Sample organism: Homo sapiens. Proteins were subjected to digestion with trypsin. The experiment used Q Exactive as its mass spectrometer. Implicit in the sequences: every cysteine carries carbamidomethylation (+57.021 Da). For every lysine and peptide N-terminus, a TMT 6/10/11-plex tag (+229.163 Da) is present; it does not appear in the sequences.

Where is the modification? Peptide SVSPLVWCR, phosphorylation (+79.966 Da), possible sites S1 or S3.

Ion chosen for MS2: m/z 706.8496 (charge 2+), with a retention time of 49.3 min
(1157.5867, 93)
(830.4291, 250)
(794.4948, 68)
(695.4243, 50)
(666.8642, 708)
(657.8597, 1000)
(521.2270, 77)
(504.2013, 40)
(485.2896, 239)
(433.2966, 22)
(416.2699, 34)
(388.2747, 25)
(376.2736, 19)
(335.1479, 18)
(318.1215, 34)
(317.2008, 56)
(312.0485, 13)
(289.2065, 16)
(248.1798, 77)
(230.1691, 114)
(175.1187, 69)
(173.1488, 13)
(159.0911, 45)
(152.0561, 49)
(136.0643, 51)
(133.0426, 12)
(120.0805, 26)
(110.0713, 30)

SVS[+79.9663]PLVWCR, modified at S3. b(1) at 317.2008 and b(2) at 416.2699: consistent with S3, not with S1.

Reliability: 99%
Peak identities:
prec-H3PO4^2	657.86
y(6)	830.43
b(3)-H3PO4	485.29
intact tag	230.17
y(3)	521.23
y(1)	175.12
b(6)-H3PO4	794.49
b(1)	317.20
b(5)-H3PO4	695.42
immonium W	159.09
y(3)-NH3	504.20
y(2)-NH3	318.12
b(2)	416.27
a(2)	388.27
y(2)	335.15
a(1)	289.21
immonium C(cam)	133.04